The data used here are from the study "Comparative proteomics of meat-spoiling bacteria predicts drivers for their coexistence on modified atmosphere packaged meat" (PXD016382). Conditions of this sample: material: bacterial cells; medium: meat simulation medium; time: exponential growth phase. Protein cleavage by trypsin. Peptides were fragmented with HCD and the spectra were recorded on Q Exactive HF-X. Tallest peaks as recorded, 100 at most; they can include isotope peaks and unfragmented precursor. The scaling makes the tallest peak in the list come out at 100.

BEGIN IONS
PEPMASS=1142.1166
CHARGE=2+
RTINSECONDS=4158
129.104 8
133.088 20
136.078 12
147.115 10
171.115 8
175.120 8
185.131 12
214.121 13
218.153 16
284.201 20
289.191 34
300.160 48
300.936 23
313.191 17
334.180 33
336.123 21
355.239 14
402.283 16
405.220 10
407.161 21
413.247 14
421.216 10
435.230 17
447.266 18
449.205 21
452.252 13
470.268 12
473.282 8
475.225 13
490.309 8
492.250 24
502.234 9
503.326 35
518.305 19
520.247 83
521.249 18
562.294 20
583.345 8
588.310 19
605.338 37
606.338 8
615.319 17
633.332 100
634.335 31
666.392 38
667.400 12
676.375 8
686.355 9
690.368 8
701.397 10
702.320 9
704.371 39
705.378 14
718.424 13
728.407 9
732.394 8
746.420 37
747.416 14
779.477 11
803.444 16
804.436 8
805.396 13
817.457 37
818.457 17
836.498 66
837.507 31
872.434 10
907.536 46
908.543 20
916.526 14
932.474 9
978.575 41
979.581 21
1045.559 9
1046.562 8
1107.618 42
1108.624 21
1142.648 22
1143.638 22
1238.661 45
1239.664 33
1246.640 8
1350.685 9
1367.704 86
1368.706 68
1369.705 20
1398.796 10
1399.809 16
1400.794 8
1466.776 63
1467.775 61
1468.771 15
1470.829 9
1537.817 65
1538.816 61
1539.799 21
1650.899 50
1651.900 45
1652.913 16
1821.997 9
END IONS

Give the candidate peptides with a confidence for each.
1) LADYGILAVEMEAAGLYTLAAK (prob. 0.99)

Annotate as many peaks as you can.
633.332 [b(6)], 1367.704 [y(13)], 520.247 [b(5)], 1368.706 [y(13) M+1], 836.498 [y(8)], 1537.817 [y(15)], 1466.776 [y(14)], 1467.775 [y(14) M+1], 1538.816 [y(15) M+1], 1650.899 [y(16)], 300.160 [b(3)], 907.536 [y(9)], 1238.661 [y(12)], 1651.900 [y(16) M+1], 1107.618 [y(11)], 978.575 [y(10)], 666.392 [y(6)], 746.420 [b(7)], 817.457 [b(8)], 605.338 [a(6)], 503.326 [y(5)], 289.191 [y(3)], 334.180 [int YGI], 1239.664 [y(12) M+1], 634.335 [b(6) M+1], 837.507 [y(8) M+1], 492.250 [a(5)], 979.581 [y(10) M+1], 1108.624 [y(11) M+1], 407.161 [int ADYG], 336.123 [int DYG], 284.201 [int GIL], 908.543 [y(9) M+1], 1369.705 [y(13) M+2], 521.249 [b(5) M+1], 447.266 [int YGIL], 615.319 [b(6)-H2O], 435.230 [int GLYT], 818.457 [b(8) M+1], 313.191 [int AAGL], 218.153 [y(2)], 1652.913 [y(16) M+2], 1468.771 [y(14) M+2], 916.526 [b(9)], 355.239 [int GILA], 413.247 [int LAVE], 718.424 [a(7)], 667.400 [y(6) M+1], 185.131 [b(2)], 136.078 [imm(Y)], 779.477 [y(7)], 405.220 [int AGLY], 147.115 [y(1)], 1350.685 [y(13)-NH3], 728.407 [b(7)-H2O], 502.234 [b(5)-H2O], 606.338 [a(6) M+1], 171.115 [int GI], 129.104 [y(1)-H2O]

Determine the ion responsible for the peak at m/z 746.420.
The ion observed at m/z 746.420 is b(7). It represents the first 7 residues (LADYGIL), charge 1+.